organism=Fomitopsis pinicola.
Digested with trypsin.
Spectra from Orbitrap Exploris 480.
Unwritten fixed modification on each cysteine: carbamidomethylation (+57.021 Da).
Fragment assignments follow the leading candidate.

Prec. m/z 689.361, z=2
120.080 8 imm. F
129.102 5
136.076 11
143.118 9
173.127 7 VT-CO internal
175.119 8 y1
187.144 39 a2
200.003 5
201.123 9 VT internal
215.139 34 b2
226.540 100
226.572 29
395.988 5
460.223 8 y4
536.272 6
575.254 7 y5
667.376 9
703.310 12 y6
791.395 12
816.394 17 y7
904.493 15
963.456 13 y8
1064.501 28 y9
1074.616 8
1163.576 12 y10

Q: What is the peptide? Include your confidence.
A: TLVTFLQDNGNR - near certain, 99%

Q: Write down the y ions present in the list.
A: y1, y4, y5, y6, y7, y8, y9 and y10.

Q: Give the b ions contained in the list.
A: b2.